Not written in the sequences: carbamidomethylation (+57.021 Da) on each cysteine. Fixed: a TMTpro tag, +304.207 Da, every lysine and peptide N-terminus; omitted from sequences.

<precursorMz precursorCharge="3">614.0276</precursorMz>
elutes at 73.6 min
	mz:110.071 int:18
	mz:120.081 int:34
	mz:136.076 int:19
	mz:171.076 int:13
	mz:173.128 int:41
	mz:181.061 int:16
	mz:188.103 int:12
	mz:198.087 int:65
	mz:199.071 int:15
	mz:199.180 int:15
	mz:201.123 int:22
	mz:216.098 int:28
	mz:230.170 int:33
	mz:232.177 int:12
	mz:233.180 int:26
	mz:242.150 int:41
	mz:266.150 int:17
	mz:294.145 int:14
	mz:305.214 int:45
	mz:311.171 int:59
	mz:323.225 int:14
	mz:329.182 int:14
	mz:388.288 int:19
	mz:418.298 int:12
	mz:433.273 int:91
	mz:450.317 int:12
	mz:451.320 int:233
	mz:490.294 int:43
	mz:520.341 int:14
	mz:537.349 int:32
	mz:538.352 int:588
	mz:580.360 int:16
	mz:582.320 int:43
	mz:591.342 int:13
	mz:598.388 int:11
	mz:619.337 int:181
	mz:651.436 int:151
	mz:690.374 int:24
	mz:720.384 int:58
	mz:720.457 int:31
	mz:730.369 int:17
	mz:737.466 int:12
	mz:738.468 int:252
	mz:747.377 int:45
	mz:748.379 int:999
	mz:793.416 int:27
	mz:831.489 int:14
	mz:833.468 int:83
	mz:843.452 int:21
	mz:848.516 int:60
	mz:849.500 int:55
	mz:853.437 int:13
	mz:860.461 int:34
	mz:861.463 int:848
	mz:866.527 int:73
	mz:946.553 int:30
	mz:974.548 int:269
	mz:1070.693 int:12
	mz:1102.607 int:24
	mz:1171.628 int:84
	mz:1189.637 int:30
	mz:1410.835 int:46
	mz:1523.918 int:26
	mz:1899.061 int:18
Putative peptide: QGEELLQSLSK
Reliability: firm
PTMs: only the fixed ones; Elemental formula: C68[13C]14H140N16[15N]4O26; Matched intensity: 87%; Backbone bonds with an ion: 10 of 10; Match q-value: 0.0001; Observed mass: 1839.061 Da; Residues whose order the peaks leave open: none
Annotation:
173.128 → int. SL-CO
188.103 → int. QS-CO
198.087 → int. QS-H2O
201.123 → int. SL
216.098 → int. QS
242.150 → int. LQ
305.214 → tag ion
311.171 → int. LQS-H2O
329.182 → int. LQS
433.273 → b1
451.320 → y1
490.294 → b2
520.341 → y2-H2O
538.352 → y2
591.342 → a3
619.337 → b3
651.436 → y3
720.384 → a4
720.457 → y4-H2O
730.369 → b4-H2O
738.468 → y4
748.379 → b4
833.468 → a5
843.452 → b5-H2O
848.516 → y5-H2O
849.500 → y5-NH3
861.463 → b5
866.527 → y5
946.553 → a6
974.548 → b6
1102.607 → b7
1171.628 → b8-H2O
1189.637 → b8

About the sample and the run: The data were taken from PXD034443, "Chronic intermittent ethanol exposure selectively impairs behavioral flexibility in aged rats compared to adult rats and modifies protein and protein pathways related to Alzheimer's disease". Sample organism: Rattus norvegicus. Conditions of this sample: material: hippocampus; time: aged (70 weeks old at start); tmt mix: ethanol gavage and water gavage rats; fraction: 3. The enzyme used for digestion was trypsin. The instrument was Q Exactive HF.